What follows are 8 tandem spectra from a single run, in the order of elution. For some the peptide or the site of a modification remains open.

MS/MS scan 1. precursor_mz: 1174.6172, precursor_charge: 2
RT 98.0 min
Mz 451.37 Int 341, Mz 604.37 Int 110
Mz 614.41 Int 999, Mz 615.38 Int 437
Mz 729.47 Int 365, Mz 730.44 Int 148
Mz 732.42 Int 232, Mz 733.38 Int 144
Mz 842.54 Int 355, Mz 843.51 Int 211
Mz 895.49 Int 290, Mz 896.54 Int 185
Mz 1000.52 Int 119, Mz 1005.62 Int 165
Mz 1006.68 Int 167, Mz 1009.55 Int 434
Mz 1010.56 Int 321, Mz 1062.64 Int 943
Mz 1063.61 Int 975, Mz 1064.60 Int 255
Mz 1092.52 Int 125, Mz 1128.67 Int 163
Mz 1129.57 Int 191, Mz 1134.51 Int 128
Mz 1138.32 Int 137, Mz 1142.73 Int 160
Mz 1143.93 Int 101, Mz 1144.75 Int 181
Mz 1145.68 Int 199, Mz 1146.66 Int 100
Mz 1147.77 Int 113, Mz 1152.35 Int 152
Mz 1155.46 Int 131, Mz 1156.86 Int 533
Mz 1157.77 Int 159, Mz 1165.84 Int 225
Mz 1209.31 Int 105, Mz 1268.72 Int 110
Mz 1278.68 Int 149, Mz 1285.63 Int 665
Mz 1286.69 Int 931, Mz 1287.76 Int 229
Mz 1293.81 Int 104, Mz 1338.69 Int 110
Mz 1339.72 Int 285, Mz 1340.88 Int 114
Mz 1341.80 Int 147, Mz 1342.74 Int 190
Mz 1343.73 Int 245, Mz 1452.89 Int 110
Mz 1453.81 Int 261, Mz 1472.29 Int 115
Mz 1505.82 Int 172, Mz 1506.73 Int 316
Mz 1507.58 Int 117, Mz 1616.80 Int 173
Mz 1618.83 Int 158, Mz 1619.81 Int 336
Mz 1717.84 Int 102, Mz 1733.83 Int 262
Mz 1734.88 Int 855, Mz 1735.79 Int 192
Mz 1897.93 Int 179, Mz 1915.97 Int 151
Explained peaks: {"451.37": "y1 +K[+304.2071]", "614.41": "y2 +Y", "729.47": "y3 +D", "842.54": "y4 +L", "1005.62": "y5 +Y", "1062.64": "y6 +G", "1338.69": "y8 +YI", "1452.89": "y9 +N", "604.37": "b4", "732.42": "b5 +Q", "895.49": "b6 +Y", "1009.55": "b7 +N", "1285.63": "b9 +YI", "1342.74": "b10 +G", "1505.82": "b11 +Y", "1618.83": "b12 +L", "1733.83": "b13 +D", "1897.93": "y13-NH3", "1268.72": "b9-NH3", "615.38": "y2 13C", "730.44": "y3 13C", "733.38": "b5 13C", "843.51": "y4 13C", "896.54": "b6 13C", "1010.56": "b7 13C"}
ID: [+304.2071]-GAGNQYNYIGYLDYK[+304.2071] selected as M+1
Certainty: 0.80
Alternative assignments: [+304.2071]-GAGNQYN[+0.9840]YIGYLDYK[+304.2071] 0.20
Either deamidation, or the instrument picked a heavier isotope.

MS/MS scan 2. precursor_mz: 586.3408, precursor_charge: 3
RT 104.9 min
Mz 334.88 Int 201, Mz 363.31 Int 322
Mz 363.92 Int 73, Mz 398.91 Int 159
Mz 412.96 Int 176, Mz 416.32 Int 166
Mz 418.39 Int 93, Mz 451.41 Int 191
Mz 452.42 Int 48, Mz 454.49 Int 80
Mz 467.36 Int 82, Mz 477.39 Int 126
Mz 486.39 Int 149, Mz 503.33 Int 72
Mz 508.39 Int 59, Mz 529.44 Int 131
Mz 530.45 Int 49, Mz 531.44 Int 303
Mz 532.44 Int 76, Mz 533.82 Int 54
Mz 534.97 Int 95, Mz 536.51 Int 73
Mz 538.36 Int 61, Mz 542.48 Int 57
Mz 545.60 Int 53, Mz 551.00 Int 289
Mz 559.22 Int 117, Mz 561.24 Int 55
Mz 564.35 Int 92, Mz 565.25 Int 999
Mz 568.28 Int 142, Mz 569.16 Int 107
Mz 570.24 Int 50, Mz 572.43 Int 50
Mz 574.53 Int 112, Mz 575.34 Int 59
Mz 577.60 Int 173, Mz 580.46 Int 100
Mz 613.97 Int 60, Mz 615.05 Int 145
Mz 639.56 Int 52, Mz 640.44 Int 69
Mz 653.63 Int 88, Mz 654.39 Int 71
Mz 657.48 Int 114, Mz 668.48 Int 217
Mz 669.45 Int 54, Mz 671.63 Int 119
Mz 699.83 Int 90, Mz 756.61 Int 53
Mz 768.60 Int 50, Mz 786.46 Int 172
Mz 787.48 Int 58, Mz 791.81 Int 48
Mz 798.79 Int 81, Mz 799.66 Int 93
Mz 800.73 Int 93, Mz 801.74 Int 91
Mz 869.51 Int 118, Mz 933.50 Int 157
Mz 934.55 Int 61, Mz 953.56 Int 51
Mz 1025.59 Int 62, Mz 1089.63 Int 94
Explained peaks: {"416.32": "y4", "529.44": "y5 +L", "657.48": "y6 +Q", "786.46": "y7 +E", "933.50": "y8 +M[+15.9949]", "467.36": "y8++", "1089.63": "y10 +GV", "613.97": "y11++ +H", "418.39": "b1 +[+304.2071]-L", "531.44": "b2 +L", "668.48": "b3 +H", "334.88": "b3++", "363.31": "b4++ +G", "412.96": "b5++ +V", "486.39": "b6++ +M[+15.9949]", "551.00": "b7++ +E", "615.05": "b8++ +Q", "671.63": "b9++ +L", "699.83": "b10++ +G", "756.61": "b11++ +I", "953.56": "b6-H2O", "477.39": "b6-H2O++", "580.46": "p-H2O+++", "530.45": "y5 13C", "532.44": "b2 13C", "669.45": "b3 13C", "787.48": "y7 13C", "934.55": "y8 13C"}
ID: [+304.2071]-LLHGVM[+15.9949]EQLGIAR
Certainty: 0.99
Modifications: a TMTpro tag on the N-terminus and oxidation on M6
Calculated monoisotopic mass: 1755.9990 Da
Explained intensity: 48%
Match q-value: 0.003

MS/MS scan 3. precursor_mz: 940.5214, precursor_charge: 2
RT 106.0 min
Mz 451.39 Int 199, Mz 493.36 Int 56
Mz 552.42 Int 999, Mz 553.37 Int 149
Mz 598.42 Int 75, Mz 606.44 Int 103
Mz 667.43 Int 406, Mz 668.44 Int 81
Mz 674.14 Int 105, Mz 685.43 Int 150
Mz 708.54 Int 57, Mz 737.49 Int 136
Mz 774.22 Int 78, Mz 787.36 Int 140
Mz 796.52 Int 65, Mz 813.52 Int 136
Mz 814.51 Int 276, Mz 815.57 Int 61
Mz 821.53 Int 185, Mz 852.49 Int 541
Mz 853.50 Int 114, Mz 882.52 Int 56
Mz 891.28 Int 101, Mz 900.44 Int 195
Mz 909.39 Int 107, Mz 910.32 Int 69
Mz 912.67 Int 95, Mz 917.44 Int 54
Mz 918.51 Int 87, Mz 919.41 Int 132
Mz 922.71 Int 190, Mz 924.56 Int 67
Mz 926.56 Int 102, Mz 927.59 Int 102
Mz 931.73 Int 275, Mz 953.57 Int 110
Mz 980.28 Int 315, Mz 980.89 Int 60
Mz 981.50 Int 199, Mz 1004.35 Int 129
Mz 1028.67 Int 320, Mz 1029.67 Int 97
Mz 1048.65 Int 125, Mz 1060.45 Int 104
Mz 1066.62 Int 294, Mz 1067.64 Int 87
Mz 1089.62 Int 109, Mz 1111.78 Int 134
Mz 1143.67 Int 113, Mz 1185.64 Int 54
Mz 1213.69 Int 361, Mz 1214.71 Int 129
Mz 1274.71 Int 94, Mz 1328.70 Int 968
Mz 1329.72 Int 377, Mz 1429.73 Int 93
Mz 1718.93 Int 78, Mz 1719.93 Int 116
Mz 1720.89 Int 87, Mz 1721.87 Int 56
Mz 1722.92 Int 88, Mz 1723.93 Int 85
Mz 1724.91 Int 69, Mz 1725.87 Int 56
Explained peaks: {"451.39": "y1 +K[+304.2071]", "552.42": "y2 +T", "667.43": "y3 +N[+0.9840]", "814.51": "y4 +F", "927.59": "y5 +L", "1028.67": "y6 +T", "1143.67": "y7 +D", "1274.71": "y8 +M", "493.36": "b2 +[+304.2071]-ST", "606.44": "b3 +L", "737.49": "b4 +M", "852.49": "b5 +D", "953.57": "b6 +T", "1066.62": "b7 +L", "1213.69": "b8 +F", "1328.70": "b9 +N[+0.9840]", "1429.73": "b10 +T", "796.52": "y4-H2O", "685.43": "y9-H2O++", "1048.65": "b7-H2O", "1185.64": "a8", "931.73": "p-H2O++", "553.37": "y2 13C", "668.44": "y3 13C", "815.57": "y4 13C", "853.50": "b5 13C", "1029.67": "y6 13C", "1067.64": "b7 13C", "1214.71": "b8 13C", "1329.72": "b9 13C"}
ID: [+304.2071]-STLMDTLFN[+0.9840]TK[+304.2071]
Certainty: 0.99
Modifications: a TMTpro tag on the N-terminus, deamidation on N9 and a TMTpro tag on K11
Calculated monoisotopic mass: 1879.0258 Da
Explained intensity: 65%
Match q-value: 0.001

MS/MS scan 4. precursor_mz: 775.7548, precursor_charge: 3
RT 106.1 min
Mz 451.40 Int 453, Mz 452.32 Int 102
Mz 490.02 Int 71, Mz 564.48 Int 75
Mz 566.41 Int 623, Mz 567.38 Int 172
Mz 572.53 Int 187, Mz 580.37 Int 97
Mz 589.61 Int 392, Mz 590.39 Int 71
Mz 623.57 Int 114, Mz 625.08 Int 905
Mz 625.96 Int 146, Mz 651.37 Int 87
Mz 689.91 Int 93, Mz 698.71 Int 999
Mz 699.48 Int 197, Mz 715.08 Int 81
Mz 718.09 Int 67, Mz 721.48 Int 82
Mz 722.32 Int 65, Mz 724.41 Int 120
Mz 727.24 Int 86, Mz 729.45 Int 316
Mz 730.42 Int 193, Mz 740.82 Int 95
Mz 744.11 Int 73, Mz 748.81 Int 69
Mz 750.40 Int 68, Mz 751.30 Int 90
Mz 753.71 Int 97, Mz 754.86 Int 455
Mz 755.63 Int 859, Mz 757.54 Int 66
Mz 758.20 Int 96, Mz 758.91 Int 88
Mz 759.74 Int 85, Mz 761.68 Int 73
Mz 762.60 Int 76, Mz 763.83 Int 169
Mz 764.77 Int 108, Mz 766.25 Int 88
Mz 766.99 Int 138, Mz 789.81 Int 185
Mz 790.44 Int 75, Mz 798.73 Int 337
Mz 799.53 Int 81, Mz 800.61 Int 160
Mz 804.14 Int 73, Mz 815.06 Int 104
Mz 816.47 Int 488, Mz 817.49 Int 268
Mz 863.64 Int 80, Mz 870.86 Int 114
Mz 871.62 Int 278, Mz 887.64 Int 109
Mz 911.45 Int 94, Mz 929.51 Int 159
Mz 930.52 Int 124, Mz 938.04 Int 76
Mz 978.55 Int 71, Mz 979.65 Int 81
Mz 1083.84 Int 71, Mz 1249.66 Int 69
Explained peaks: {"451.40": "y1 +K[+304.2071]", "566.41": "y2 +D", "729.45": "y3 +Y", "816.47": "y4 +S", "929.51": "y5 +I", "978.55": "b6", "589.61": "b8++ +QA", "625.08": "b9++ +A", "698.71": "b10++ +F", "754.86": "b11++ +I", "798.73": "b12++ +S", "580.37": "b8-H2O++", "452.32": "y1 13C", "567.38": "y2 13C", "730.42": "y3 13C", "817.49": "y4 13C"}
ID: [+304.2071]-ITLDC[+57.0215]AQAAFISYDK[+304.2071] selected as M+1
Certainty: 0.98
Modifications: a TMTpro tag on the N-terminus, carbamidomethylation on C5 and a TMTpro tag on K15
Calculated monoisotopic mass: 2323.2379 Da
Explained intensity: 52%
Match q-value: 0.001

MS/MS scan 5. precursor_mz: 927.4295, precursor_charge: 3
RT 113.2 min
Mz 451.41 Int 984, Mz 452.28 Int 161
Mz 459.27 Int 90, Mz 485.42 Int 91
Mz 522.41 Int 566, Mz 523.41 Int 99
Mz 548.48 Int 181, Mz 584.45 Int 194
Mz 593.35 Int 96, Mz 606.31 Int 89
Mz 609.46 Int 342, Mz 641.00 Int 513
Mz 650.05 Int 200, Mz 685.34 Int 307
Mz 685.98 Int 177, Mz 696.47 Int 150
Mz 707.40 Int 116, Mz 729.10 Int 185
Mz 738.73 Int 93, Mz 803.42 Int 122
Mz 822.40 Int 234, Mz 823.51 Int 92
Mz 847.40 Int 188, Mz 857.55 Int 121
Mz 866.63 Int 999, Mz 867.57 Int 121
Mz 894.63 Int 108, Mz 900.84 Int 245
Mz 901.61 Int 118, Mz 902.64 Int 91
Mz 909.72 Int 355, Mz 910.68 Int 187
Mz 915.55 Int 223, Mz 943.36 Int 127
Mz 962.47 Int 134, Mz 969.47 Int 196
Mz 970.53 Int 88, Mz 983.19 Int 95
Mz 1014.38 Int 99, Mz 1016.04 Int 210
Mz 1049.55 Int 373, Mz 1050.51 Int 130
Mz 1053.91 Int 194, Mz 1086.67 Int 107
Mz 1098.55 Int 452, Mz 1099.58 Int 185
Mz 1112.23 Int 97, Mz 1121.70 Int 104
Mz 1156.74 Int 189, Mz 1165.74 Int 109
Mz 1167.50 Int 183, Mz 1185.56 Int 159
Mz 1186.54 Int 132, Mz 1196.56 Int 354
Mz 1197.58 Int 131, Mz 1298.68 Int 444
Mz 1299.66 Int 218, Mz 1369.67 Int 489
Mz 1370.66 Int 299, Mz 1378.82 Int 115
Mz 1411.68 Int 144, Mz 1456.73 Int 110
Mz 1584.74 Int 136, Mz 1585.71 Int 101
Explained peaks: {"451.41": "y1 +K[+304.2071]", "522.41": "y2 +A", "609.46": "y3 +S", "696.47": "y4 +S", "847.40": "y5 +C[+47.9847]", "962.47": "y6 +D", "1049.55": "y7 +S", "1196.56": "y8 +F", "1411.68": "y10 +SQ", "707.40": "b4", "822.40": "b5 +D", "969.47": "b6 +F", "1098.55": "b7 +E", "1185.56": "b8 +S", "1298.68": "b9 +L", "1369.67": "b10 +A", "685.34": "b10++", "1456.73": "b11 +S", "729.10": "b11++", "1584.74": "b12 +Q", "866.63": "b13++ +F", "909.72": "b14++ +S", "1086.67": "b17++ +DC[+47.9847]S", "1165.74": "b19++ +SA", "1167.50": "b8-H2O", "857.55": "b13-H2O++", "1156.74": "b19-H2O++", "452.28": "y1 13C", "523.41": "y2 13C", "823.51": "b5 13C", "970.53": "b6 13C", "1050.51": "y7 13C", "1099.58": "b7 13C", "1186.54": "b8 13C", "1197.58": "y8 13C", "1299.66": "b9 13C", "1370.66": "b10 13C", "1585.71": "b12 13C"}
ID: [+304.2071]-SGEEDFESLASQFSDC[+47.9847]SSAK[+304.2071]
Certainty: 0.90
Modifications: a TMTpro tag on the N-terminus, trioxidation on C16 and a TMTpro tag on K20
Calculated monoisotopic mass: 2779.2627 Da
Explained intensity: 71%

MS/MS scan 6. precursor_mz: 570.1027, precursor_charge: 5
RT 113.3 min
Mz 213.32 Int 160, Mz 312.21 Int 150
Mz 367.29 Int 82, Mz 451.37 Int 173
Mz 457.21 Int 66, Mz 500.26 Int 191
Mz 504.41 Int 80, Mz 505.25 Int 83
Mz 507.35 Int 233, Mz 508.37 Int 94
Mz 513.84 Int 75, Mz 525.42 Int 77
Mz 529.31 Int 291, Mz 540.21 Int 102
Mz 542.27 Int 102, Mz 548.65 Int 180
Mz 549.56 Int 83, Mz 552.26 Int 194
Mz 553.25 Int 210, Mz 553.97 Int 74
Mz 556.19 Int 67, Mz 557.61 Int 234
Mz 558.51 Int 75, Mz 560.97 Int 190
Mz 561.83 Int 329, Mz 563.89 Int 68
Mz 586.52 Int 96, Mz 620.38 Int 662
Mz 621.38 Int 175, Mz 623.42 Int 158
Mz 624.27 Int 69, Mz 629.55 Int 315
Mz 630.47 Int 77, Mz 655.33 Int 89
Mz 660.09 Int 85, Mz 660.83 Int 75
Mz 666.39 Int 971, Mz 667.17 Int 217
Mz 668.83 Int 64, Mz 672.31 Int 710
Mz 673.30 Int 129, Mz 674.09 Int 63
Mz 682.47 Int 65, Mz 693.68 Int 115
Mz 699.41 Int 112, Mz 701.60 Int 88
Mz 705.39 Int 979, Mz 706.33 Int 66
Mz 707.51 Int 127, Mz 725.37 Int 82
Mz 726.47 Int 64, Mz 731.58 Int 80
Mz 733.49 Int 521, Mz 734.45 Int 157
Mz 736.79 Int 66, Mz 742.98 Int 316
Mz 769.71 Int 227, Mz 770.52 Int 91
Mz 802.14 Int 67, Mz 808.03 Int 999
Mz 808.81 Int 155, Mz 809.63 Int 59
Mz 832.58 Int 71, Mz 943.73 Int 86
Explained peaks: {"312.21": "y2 +HR", "213.32": "y3++ +I", "540.21": "y4 +D", "655.33": "y5 +D", "586.52": "y14+++", "672.31": "y16+++ +QE", "742.98": "y18+++ +LV", "507.35": "b2 +[+304.2071]-MA", "620.38": "b3 +L", "733.49": "b4 +L", "832.58": "b5 +V", "769.71": "b17+++", "808.03": "b18+++ +D", "508.37": "b2 13C", "621.38": "b3 13C", "734.45": "b4 13C"}
ID: [+304.2071]-MALLVQELLHHQWDTADDIHR selected as M+1
Certainty: 0.98
Modifications: a TMTpro tag on the N-terminus
Calculated monoisotopic mass: 2844.4666 Da
Explained intensity: 39%
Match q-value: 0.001

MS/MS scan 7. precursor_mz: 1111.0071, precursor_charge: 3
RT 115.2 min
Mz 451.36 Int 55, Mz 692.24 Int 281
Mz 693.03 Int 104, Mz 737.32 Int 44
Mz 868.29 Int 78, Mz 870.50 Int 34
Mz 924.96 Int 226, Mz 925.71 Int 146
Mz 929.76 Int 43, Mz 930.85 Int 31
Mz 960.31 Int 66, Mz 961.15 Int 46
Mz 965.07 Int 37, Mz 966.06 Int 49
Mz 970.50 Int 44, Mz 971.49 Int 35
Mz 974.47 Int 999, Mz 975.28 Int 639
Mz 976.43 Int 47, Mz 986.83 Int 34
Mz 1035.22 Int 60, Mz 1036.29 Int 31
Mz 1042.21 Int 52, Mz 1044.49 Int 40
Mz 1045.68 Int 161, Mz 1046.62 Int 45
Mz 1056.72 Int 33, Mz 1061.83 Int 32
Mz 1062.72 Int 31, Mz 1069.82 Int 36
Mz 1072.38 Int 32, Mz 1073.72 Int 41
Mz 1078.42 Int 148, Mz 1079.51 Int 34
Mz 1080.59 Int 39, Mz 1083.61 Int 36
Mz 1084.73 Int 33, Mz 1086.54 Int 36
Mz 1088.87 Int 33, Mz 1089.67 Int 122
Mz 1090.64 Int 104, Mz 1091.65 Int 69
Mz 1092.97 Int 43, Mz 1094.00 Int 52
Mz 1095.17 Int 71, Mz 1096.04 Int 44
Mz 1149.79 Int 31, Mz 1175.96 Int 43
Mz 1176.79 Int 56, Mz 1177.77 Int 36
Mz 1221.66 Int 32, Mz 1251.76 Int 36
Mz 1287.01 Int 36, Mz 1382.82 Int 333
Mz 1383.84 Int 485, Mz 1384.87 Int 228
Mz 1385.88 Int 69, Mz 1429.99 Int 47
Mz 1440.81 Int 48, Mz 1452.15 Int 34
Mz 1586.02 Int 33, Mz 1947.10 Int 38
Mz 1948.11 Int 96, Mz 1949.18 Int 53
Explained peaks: {"451.36": "y1 +K[+304.2071]", "1089.67": "y7", "1382.82": "y10 +PPV", "692.24": "y10++", "1175.96": "y20++", "924.96": "b12++", "1947.10": "b13 +V", "974.47": "b13++", "1090.64": "y7 13C"}
ID: [+304.2071]-LK[+304.2071]ELIITAGGENVPPVPIEEAVK[+304.2071] selected as M+2
Certainty: 0.55

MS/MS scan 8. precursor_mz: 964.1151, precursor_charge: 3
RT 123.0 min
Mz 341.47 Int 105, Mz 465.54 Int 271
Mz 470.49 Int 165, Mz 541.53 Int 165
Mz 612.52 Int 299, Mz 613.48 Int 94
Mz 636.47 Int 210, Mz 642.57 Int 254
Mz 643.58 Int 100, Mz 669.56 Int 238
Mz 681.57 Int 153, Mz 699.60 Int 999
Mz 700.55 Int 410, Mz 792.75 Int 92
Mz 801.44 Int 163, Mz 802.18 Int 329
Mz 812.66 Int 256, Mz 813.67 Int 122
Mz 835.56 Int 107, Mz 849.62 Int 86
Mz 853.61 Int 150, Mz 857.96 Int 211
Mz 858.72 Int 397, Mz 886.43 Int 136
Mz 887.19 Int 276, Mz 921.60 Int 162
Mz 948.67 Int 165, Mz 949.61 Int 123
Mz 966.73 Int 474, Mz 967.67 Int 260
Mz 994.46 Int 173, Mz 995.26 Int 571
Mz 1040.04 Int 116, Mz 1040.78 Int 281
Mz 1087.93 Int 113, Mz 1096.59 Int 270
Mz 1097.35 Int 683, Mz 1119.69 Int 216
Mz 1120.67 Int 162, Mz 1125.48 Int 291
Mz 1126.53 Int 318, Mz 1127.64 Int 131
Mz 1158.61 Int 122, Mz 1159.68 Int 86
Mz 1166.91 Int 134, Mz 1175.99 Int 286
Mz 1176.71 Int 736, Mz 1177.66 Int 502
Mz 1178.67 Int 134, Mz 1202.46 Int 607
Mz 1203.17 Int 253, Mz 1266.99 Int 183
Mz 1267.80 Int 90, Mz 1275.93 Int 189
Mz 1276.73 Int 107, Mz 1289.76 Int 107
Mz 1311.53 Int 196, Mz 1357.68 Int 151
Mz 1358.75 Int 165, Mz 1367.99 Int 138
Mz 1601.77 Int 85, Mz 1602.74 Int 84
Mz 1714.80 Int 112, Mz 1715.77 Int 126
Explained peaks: {"470.49": "y4", "541.53": "y5 +A", "642.57": "y6 +T", "699.60": "y7 +G", "812.66": "y8 +L", "1119.69": "y10 +C[+57.0215]F", "1176.71": "y11 +G", "1289.76": "y12 +L", "465.54": "b1 +[+304.2071]-C[+57.0215]", "612.52": "b2 +F", "669.56": "b3 +G", "853.61": "b5 +PS", "1126.53": "b7 +IC[+57.0215]", "1357.68": "b9 +C[+57.0215]A", "1601.77": "b11 +DE", "801.44": "b11++", "1714.80": "b12 +L", "857.96": "b12++", "886.43": "b13++ +G", "1040.04": "b15++ +C[+57.0215]F", "1096.59": "b16++ +L", "1125.48": "b17++ +G", "1175.99": "b18++ +T", "1266.99": "b20++ +AE[-18.0106]", "1358.75": "b22++ +AL", "681.57": "y7-H2O", "835.56": "b5-H2O", "948.67": "b6-H2O", "792.75": "b11-H2O++", "1166.91": "b18-H2O++", "1202.46": "b19-H2O++", "966.73": "b6 or b14++", "613.48": "b2 13C", "643.58": "y6 13C", "700.55": "y7 13C", "813.67": "y8 13C", "949.61": "b6-H2O 13C", "1120.67": "y10 13C", "1127.64": "b7 13C", "1177.66": "y11 13C", "1602.74": "b11 13C", "1715.77": "b12 13C"}
ID: [+304.2071]-C[+57.0215]FGPSIC[+57.0215]C[+57.0215]ADELGC[+57.0215]FLGTAE[-18.0106]ALR
Certainty: 0.65
Alternative assignments: [+304.2071]-C[+57.0215]FGPSIC[+57.0215]C[+57.0215]ADELGC[+57.0215]FLGT[-18.0106]AEALR 0.10
Same sequence; the site is what is uncertain.

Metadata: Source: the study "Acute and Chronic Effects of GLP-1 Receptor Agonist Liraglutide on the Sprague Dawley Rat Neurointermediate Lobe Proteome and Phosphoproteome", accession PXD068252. This one is from Rattus norvegicus. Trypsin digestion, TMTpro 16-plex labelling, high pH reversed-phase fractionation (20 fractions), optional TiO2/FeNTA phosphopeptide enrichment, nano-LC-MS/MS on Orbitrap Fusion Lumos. Sample details: material: neurointermediate lobe of pituitary; strain: Sprague Dawley; fraction: 12. Protein digestion was performed with trypsin. Spectra were acquired by CID fragmentation; the instrument was Orbitrap Fusion Lumos. The fragment scans are low resolution (about ±0.5 m/z).